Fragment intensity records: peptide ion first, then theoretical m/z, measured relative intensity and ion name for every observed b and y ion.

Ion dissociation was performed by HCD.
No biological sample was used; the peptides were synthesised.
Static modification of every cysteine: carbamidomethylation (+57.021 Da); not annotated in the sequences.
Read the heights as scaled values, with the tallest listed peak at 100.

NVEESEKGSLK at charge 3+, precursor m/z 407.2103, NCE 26
503.756(100.0%) y(9)++;
439.235(55.3%) y(8)++;
553.290(45.8%) y(10)++;
147.113(35.9%) y(1);
404.250(32.4%) y(4);
374.714(28.3%) y(7)++;
748.420(24.7%) y(7);
877.463(12.5%) y(8);
532.345(9.2%) y(5);
537.259(4.9%) b(10)++;
661.388(3.4%) y(6);
266.676(3.3%) y(5)++;
214.119(3.2%) b(2);
260.197(2.6%) y(2)

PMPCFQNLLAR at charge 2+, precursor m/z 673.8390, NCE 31
559.792(100.0%) y(9)++;
1118.578(40.9%) y(9);
861.494(22.0%) y(7);
229.101(11.2%) b(2);
1021.525(10.4%) y(8);
714.426(9.9%) y(6);
175.119(8.1%) y(1);
625.313(7.6%) y(10)++;
586.367(5.4%) y(5);
511.266(4.2%) y(8)++;
359.240(3.6%) y(3);
246.156(3.2%) y(2)

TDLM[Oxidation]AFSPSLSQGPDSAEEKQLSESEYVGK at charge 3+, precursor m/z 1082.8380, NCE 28
1233.088(100.0%) y(23)++;
1276.604(64.9%) y(24)++;
330.166(48.4%) b(3);
477.201(31.8%) b(4);
548.238(31.1%) b(5);
466.266(28.4%) y(4);
204.134(27.3%) y(2);
682.341(26.8%) y(6);
1350.138(25.6%) y(25)++;
898.415(24.4%) y(8);
303.203(22.6%) y(3);
1084.503(22.2%) y(20)++;
976.958(22.0%) y(18)++;
217.082(20.8%) b(2);
1385.656(20.6%) y(26)++;
1011.499(19.6%) y(9);
695.307(19.6%) b(6);
1141.045(18.5%) y(21)++;
1139.558(14.0%) y(10);
811.383(12.1%) y(7);
1683.807(11.7%) y(15);
1351.620(11.3%) b(13);
147.113(10.3%) y(1);
1952.908(7.5%) y(18);
1184.561(7.1%) y(22)++;
842.407(7.0%) y(15)++;
1525.738(6.6%) y(13);
948.447(6.4%) y(17)++;
763.373(6.0%) y(13)++;
595.309(5.7%) y(5);
1326.603(5.5%) b(25)++;
1895.887(5.3%) y(17);
1596.775(4.8%) y(14);
1218.565(4.5%) b(23)++

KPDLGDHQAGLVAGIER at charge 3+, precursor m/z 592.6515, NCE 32
545.304(100.0%) y(5);
814.478(97.4%) y(8);
885.515(97.3%) y(9);
824.426(85.6%) y(16)++;
644.373(76.3%) y(6);
446.220(74.0%) b(8)++;
510.249(70.8%) b(10)++;
763.373(49.3%) b(7);
474.267(41.6%) y(4);
566.791(37.7%) b(11)++;
481.738(36.8%) b(9)++;
718.386(22.8%) y(14)++;
757.457(22.0%) y(7);
382.190(20.8%) b(7)++;
175.119(18.8%) y(1);
775.900(18.5%) y(15)++;
626.314(17.8%) b(6);
1013.574(17.7%) y(10);
226.155(13.7%) b(2);
616.325(13.2%) b(12)++;
575.820(11.9%) y(11)++;
661.844(7.3%) y(13)++;
341.182(6.2%) b(3);
209.126(6.1%) y(3)++;
651.844(4.9%) b(13)++;
304.162(4.8%) y(2);
1150.633(4.5%) y(11);
1019.490(3.7%) b(10);
417.246(3.6%) y(3);
1132.575(3.2%) b(11);
454.266(3.0%) b(4);
680.354(2.9%) b(14)++;
633.333(2.3%) y(12)++;
507.291(2.3%) y(10)++;
1322.681(1.8%) y(13);
962.469(1.7%) b(9);
322.690(1.2%) y(6)++;
736.896(1.0%) b(15)++;
273.156(0.7%) y(5)++

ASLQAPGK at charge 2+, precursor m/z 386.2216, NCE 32
301.187(100.0%) y(3);
147.113(37.7%) y(1);
372.224(36.5%) y(4);
500.283(20.2%) y(5);
613.367(19.6%) y(6);
204.134(17.9%) y(2);
159.076(15.7%) b(2);
700.399(8.5%) y(7);
400.219(4.0%) b(4)

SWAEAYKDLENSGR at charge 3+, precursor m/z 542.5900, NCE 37
790.369(100.0%) y(7);
274.119(57.3%) b(2);
675.342(43.8%) y(6);
918.464(42.8%) y(8);
433.215(26.4%) y(4);
562.258(25.2%) y(5);
459.736(23.0%) y(8)++;
676.826(18.9%) y(12)++;
1081.527(17.5%) y(9);
576.786(13.5%) y(10)++;
541.267(11.8%) y(9)++;
175.119(10.0%) y(1);
1152.564(9.9%) y(10);
319.172(9.3%) y(3);
641.307(8.7%) y(11)++;
951.421(2.5%) b(8);
345.156(2.3%) b(3);
232.140(2.3%) y(2)